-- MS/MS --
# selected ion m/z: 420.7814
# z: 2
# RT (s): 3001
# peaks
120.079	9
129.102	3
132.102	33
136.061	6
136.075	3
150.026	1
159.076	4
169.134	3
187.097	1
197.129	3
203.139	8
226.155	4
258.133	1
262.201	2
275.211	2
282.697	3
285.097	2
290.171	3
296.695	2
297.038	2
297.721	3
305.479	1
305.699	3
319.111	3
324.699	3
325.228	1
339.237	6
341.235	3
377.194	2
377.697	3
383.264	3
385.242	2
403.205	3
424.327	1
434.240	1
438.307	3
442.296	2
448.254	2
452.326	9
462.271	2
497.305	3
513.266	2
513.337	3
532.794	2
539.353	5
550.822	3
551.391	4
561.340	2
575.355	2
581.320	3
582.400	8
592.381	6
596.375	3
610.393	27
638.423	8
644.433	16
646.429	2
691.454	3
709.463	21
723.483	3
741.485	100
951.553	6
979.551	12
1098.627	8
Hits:
1. VPKLLSAL - 99%
Modifications: none
Matched intensity: 66%
Bonds covered: 6 of 7
Protein: Translation initiation factor eIF2B subunit gamma (EIF2B3, Q9NR50)
Position in protein: 326-333
Taxon: Homo sapiens
Measured neutral mass: 839.548 Da
Residues the ladder does not order: K3-L4
Annotation: 132.102 y1+ | 203.139 y2+ | 290.171 y3+ | 644.433 y6+ | 741.485 y7+ | 197.129 b2+ | 438.307 b4+ | 551.391 b5+ | 638.423 b6+ | 709.463 b7+ | 385.242 y4-H2O+ | 723.483 y7-H2O+ | 691.454 b7-H2O+ | 169.134 a2+ | 159.076 internal-SA | 226.155 internal-PK | 339.237 internal-PKL | 452.326 internal-PKLL | 539.353 internal-PKLLS | 610.393 internal-PKLLSA

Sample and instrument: The sample was prepared from Homo sapiens. Conditions of this sample: strain: C1R.B*07:02; material: B-lymphoblastoid cells; genotype: transfected with HLA-B*07:02; treatment: uninfected; extract: HLA class I peptides immunopurified with W6/32 antibody; fraction: pool 7. A protease was not used on the sample before the peptides were measured. Measurements were performed with Q Exactive as the instrument.